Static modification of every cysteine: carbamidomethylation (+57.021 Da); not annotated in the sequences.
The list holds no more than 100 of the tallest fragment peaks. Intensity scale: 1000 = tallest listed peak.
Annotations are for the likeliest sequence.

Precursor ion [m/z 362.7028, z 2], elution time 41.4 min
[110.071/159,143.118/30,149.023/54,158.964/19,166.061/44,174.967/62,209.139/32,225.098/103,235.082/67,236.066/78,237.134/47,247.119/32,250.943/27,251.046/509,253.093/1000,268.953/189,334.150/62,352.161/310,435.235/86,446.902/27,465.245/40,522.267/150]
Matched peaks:
253.09,b2
352.16,b3
465.25,b4
522.27,b5
235.08,b2-H2O
334.15,b3-H2O
225.10,a2
209.14,int(HV-CO)
237.13,int(HV)
110.07,immonium H
Likeliest peptide: DHVLGLA 90%
Formula: C32H53N9O10 | Precursor error: -0.7 ppm | Intensity explained: 63% | Backbone bonds with an ion: 4 of 6 | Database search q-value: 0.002 | Taxon: Mus musculus | Precursor neutral mass: 723.391 Da | Specificity: one end was not made by the enzyme

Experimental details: The sample analysed here came from Mus musculus. Sample details: strain: CD1; material: plasma; extract: heparin-bound fraction; health: normal pancreas. enzyme=trypsin. Analysis was carried out on Q Exactive.